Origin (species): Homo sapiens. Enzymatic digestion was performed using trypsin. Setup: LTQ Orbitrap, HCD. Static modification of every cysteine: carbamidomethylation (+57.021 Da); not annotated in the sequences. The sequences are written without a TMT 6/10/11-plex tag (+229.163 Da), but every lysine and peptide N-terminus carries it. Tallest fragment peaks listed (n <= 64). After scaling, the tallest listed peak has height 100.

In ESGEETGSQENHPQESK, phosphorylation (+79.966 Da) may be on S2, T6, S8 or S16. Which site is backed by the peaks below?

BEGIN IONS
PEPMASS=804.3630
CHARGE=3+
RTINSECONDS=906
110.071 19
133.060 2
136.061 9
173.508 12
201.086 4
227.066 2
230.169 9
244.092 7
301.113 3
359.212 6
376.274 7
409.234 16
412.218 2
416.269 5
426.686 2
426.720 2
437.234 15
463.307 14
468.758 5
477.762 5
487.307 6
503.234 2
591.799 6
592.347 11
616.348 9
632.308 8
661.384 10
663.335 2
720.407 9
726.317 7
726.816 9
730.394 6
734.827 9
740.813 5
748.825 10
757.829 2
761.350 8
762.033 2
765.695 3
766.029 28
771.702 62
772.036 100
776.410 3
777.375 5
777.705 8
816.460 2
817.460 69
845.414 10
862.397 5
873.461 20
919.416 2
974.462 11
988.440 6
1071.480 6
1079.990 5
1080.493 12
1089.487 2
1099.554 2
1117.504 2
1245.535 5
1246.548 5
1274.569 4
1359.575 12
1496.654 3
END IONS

It sits on S8: ESGEETGS[+79.9663]QENHPQESK. Judged by b(6) at 862.397 and b(7) at 919.416, the fit is to S8 and not to T6. With the modification on S8 there is a fit to b(4) at 632.308, b(5) at 761.350 and b(6) at 862.397; with it on S2 there is not. The modification must be on S8, not on S16, to fit y(5)^2 at 409.234, y(2) at 463.307 and y(5) at 817.460.

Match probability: 99%
Peak labels:
- 376.274: y(1)
- 463.307: y(2)
- 592.347: y(3)
- 720.407: y(4)
- 817.460: y(5)
- 409.234: y(5)^2
- 477.762: y(6)^2
- 663.335: y(9)^2
- 359.212: b(1)
- 632.308: b(4)
- 761.350: b(5)
- 862.397: b(6)
- 919.416: b(7)
- 468.758: y(6)-H2O^2
- 988.440: b(8)-H3PO4
- 1245.535: b(10)-H3PO4
- 1359.575: b(11)-H3PO4
- 1496.654: b(12)-H3PO4
- 748.825: b(12)-H3PO4^2
- 771.702: precursor-H3PO4^3
- 244.092: EN internal
- 110.071: Imm-H
- 230.169: intact tag
- 772.036: precursor-H3PO4^3 iso1
- 1246.548: b(10)-H3PO4 iso1